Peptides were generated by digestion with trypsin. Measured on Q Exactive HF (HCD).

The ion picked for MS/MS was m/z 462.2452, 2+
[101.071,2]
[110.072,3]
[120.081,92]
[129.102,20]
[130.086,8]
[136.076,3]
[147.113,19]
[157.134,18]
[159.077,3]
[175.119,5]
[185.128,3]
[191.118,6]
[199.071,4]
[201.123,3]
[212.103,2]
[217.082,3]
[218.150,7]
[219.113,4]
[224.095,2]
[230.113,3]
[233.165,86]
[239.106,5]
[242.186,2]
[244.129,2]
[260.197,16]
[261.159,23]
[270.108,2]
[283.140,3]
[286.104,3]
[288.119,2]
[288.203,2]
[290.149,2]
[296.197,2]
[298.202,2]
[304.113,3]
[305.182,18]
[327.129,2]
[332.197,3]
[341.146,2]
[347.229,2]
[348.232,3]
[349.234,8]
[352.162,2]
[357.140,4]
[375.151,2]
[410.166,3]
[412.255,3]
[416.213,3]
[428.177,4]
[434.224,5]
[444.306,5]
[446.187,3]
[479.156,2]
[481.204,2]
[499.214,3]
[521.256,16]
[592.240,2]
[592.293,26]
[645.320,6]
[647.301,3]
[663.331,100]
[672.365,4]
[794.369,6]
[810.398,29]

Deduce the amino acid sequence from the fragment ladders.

The 2+ precursor ion, m/z 462.2452, has neutral mass 922.476 Da.

Start at 19.018 (water plus a proton) and follow the y series from the C-terminus:
y1 147.113: +128.095 = K
y2 218.150: +71.037 = A
y3 305.182: +87.032 = S
y4 434.224: +129.042 = E
y5 521.256: +87.032 = S
y6 592.293: +71.037 = A
y7 663.331: +71.038 = A
y8 810.398: +147.067 = F
Interval from the last y ion to the full peptide (MH+): 113.09 = L/I

b ions, from the N-terminus, starting at a proton (1.007):
b2 261.159: +260.152 = a mass that would fit F + L/I
b3 332.197: +71.038 = A

Peptide: LFAASESAK | calculated mass: 922.476 Da. Note that the steps do not separate L from I.

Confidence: 0.99
Assignments: 147.11 = y1 +K, 218.15 = y2 +A, 305.18 = y3 +S, 434.22 = y4 +E, 521.26 = y5 +S, 592.29 = y6 +A, 663.33 = y7 +A, 810.40 = y8 +F, 261.16 = b2 +LF, 332.20 = b3 +A, 129.10 = y1-H2O, 130.09 = y1-NH3, 201.12 = y2-NH3, 416.21 = y4-H2O, 645.32 = y7-H2O, 233.17 = a2, 159.08 = int AS, 191.12 = int FA-CO, 199.07 = int SE-H2O, 212.10 = int AAS-H2O, 217.08 = int SE, 219.11 = int FA, 230.11 = int AAS, 270.11 = int ASE-H2O, 286.10 = int SES-H2O, 288.12 = int ASE, 290.15 = int FAA, 304.11 = int SES, 375.15 = int ASES, 120.08 = immonium F